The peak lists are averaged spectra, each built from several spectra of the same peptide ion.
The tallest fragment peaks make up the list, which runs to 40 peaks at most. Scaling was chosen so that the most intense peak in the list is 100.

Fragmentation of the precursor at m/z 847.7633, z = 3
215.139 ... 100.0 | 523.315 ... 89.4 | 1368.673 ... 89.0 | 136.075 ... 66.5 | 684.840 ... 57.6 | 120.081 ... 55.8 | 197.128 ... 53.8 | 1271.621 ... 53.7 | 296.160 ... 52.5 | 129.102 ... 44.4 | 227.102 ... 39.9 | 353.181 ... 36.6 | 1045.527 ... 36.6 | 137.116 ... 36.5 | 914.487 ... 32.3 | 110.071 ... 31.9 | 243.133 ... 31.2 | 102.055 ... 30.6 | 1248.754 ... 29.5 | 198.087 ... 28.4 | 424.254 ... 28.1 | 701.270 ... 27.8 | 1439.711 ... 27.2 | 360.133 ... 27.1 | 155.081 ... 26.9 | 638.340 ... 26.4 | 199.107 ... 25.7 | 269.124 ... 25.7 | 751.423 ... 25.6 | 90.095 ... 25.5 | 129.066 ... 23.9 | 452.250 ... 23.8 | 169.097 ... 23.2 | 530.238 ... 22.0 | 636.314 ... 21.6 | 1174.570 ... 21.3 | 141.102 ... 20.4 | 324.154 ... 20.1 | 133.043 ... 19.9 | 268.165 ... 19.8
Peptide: ELAGVAGC[Carbamidomethyl]AVAIAPPEMYIDMAK[Label:13C(6)15N(2)]R
Posterior probability: 60%
Next best: other (40%)
Ions assigned:
b2	243.133
b3-H2O	296.160
b4-H2O	353.181
b5-H2O	452.250
a1	102.055
a2	215.139
PPE internal	324.154
AGC[Carbamidomethyl]A internal	360.133
C(cam) immonium	133.043
Y immonium	136.075

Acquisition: Species sampled: Escherichia coli. The technique used to fragment the peptides was HCD.